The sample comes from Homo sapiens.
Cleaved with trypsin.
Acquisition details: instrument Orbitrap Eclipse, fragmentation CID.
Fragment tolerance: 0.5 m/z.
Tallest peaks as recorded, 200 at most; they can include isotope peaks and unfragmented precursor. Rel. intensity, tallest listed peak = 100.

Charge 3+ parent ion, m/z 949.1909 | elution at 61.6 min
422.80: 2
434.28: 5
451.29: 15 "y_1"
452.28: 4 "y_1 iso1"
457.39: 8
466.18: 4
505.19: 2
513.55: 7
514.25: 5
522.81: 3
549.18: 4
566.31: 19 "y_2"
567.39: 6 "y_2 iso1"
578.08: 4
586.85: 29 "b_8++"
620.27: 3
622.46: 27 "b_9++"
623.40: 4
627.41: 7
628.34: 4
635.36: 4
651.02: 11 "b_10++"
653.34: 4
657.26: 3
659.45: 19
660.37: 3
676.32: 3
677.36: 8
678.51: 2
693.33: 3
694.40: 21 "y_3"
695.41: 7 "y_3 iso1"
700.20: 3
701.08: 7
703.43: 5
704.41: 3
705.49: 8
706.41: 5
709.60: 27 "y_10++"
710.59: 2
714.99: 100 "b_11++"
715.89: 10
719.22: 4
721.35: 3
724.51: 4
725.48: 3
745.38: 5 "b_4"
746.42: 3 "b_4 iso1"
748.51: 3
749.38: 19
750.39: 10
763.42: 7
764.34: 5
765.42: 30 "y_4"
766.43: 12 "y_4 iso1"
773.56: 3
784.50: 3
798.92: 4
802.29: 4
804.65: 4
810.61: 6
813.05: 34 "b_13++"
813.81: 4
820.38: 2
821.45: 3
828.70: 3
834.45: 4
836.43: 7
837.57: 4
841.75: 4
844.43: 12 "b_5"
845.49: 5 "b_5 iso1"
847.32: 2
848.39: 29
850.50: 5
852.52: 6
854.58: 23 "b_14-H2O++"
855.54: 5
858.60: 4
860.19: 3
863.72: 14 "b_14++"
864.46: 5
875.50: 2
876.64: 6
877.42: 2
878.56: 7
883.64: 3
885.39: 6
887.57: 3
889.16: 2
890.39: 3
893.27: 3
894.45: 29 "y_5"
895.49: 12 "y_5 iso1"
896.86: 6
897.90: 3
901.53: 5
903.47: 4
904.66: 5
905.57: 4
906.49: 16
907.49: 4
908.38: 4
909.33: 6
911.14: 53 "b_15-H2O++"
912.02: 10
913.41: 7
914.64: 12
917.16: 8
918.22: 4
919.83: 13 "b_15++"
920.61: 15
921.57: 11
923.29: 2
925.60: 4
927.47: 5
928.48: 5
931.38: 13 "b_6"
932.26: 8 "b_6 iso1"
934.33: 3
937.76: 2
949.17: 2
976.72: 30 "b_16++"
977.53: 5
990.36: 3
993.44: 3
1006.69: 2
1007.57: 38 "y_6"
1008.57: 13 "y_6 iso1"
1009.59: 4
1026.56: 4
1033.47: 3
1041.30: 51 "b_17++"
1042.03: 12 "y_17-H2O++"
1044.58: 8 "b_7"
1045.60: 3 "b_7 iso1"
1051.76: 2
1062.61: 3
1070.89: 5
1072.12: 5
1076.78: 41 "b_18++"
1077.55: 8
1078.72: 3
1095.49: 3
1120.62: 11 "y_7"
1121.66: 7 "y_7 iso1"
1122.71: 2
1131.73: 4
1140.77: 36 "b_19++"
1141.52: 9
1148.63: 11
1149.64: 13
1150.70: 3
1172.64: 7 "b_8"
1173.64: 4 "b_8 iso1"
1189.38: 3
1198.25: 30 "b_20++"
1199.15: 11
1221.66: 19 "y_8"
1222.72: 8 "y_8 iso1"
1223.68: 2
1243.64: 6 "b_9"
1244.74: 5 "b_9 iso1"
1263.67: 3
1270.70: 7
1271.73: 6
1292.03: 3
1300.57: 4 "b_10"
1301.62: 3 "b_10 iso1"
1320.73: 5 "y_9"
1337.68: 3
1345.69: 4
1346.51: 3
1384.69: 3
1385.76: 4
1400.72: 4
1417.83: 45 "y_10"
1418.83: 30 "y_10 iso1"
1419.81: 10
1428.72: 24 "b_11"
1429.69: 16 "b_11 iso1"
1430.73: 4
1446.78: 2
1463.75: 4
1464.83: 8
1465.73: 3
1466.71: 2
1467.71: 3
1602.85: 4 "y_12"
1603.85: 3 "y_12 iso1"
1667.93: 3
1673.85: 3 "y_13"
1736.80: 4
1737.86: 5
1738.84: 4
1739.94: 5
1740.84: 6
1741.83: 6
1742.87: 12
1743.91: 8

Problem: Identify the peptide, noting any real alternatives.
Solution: [TMTpro]-SSHEVSLQAGQPVTILEAQDK[TMTpro] (almost certain, 99%)

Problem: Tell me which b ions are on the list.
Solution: b4, b5, b6, b7, b8, b9, b10, b11, b13, b14, b15, b16, b17, b18, b19 and b20.